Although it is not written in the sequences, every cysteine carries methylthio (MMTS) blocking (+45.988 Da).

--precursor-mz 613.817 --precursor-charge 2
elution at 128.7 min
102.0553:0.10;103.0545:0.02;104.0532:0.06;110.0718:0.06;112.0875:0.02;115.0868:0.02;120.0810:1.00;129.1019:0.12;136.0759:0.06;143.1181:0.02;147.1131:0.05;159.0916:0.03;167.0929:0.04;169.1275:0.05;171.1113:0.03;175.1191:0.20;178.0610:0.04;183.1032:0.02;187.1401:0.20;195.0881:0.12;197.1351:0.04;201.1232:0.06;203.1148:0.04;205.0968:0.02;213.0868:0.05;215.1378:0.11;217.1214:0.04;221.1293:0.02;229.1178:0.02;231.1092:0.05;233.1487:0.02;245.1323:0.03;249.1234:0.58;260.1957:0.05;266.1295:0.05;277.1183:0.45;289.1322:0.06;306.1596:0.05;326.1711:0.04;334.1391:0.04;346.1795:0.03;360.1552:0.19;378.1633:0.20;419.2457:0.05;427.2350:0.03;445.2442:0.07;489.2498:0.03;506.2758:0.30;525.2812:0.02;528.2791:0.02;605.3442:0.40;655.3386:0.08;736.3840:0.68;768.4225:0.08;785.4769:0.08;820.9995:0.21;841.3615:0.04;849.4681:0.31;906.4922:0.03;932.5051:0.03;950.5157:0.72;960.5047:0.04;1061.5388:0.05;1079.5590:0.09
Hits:
* FETLMVSLMR, probability 99%
Modifications: none; Calculated monoisotopic mass: 1225.6199 Da; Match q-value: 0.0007; Protein's organism: Gallus gallus; Precursor neutral mass: 1225.619 Da; Residues the ladder does not order: none
Peak assignments:
- 120.0810: immonium F
- 950.5157: y8
- 736.3840: y6
- 249.1234: a2
- 277.1183: b2
- 605.3442: y5
- 849.4681: y7
- 506.2758: y4
- 175.1191: y1
- 378.1633: b3
- 360.1552: b3-H2O
- 215.1378: internal TL
- 102.0553: immonium E
- 1079.5590: y9
- 201.1232: internal SL
- 289.1322: y2-NH3
- 104.0532: immonium M
- 306.1596: y2
- 1061.5388: y9-H2O
- 419.2457: y3
- 932.5051: y8-H2O
- 489.2498: y4-NH3
- 346.1795: internal TLM
- 245.1323: internal LM
- 112.0875: immonium R-NH3

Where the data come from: The sample was taken from Gallus gallus. Conditions of this sample: strain: specific-pathogen-free White Leghorn; material: spleen; time: 4 days post-infection. Enzyme used for proteolysis: trypsin. Spectrometer: Q Exactive.